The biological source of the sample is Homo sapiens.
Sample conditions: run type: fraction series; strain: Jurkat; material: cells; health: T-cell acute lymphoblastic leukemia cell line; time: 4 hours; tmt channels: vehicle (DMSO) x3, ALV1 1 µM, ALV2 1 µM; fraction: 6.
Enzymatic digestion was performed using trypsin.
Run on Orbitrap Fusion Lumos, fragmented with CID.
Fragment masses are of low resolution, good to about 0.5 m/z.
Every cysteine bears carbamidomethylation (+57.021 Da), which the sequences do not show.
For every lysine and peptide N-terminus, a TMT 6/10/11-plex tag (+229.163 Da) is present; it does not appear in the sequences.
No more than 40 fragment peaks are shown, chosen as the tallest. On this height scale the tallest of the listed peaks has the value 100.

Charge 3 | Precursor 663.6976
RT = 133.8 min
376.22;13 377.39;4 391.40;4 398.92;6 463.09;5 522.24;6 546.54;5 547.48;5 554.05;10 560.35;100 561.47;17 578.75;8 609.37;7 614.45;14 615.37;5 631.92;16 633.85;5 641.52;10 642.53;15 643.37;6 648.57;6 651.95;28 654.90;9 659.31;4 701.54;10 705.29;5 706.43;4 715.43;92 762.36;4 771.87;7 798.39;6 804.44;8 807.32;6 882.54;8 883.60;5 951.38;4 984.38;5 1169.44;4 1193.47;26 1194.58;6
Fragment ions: 376.22 -> y1, 560.35 -> y3, 659.31 -> y4, 398.92 -> y5++, 705.29 -> b4, 804.44 -> b5, 951.38 -> b6, 1193.47 -> b10, 715.43 -> b12++, 807.32 -> b14++, 641.52 -> y4-H2O, 633.85 -> y11-H2O++, 798.39 -> b14-H2O++, 642.53 -> y4-NH3 or y11++, 377.39 -> y1 13C, 561.47 -> y3 13C, 1194.58 -> b10 13C
Putative peptide: MWSAVFGGGAHVPSK (near certain)
Mods: only the fixed ones
Molecular formula: C86[13C]8H143N21[15N]2O22S
Calculated monoisotopic mass: 1988.0708 Da
Precursor error: +0.1 ppm
Matched intensity: 64%
Backbone bonds with an ion: 7 of 14
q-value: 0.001
Protein match: DmX-like protein 1 (DMXL1, Q9Y485)
Position in protein: 2355-2369
Precursor neutral mass: 1988.071 Da
Order not shown by the fragments: M1-A4, G7-A10, P13-S14